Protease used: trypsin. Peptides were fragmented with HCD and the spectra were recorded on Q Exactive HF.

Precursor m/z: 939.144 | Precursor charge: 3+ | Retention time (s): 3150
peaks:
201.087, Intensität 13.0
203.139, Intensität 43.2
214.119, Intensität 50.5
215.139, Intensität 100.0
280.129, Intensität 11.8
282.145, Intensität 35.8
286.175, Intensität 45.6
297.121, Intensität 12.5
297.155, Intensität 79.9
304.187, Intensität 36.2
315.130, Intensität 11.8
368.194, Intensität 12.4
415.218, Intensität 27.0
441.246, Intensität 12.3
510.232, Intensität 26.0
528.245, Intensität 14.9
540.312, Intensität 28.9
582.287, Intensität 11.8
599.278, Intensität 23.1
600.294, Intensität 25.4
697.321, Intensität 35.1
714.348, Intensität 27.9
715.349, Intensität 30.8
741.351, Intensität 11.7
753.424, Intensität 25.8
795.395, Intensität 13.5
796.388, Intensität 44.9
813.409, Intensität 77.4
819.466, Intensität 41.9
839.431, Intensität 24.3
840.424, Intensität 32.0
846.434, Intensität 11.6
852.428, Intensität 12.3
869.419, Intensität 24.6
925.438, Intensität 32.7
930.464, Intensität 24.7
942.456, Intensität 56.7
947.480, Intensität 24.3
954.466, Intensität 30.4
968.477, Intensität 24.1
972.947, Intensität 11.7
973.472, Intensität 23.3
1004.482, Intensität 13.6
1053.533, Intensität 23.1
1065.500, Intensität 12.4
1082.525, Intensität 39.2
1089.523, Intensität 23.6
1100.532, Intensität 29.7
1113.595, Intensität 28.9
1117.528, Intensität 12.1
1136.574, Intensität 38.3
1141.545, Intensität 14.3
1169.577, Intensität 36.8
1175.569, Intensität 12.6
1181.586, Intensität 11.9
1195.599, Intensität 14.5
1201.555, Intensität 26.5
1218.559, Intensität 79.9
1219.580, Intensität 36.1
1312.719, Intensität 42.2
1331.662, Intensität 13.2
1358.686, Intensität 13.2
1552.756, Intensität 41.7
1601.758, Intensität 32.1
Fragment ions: y2+ 203.139, y3+ 304.187, b2+ 215.139, b3+ 286.175, b4+ 415.218, b6+ 600.294, b7+ 714.348, b8+ 813.409, b9+ 942.456, b10+ 1089.523, b11+ 1218.559, b12+ 1331.662, b21++ 1100.532, b6-H2O+ 582.287, b7-NH3+ 697.321, b8-H2O+ 795.395, b8-NH3+ 796.388, b9-NH3+ 925.438, b11-NH3+ 1201.555, b22-NH3++ 1141.545, int AE 201.087, int NV 214.119, int EGQ-H2O 297.121, int EGQ 315.130
Proposed peptide: TLAEGQNVEFEIQDGQKGPSAVNVTAI (0.99)
PTMs: none; Molecular formula: C121H195N33O44; Theoretical neutral mass: 2814.4036 Da; Matched intensity: 46%; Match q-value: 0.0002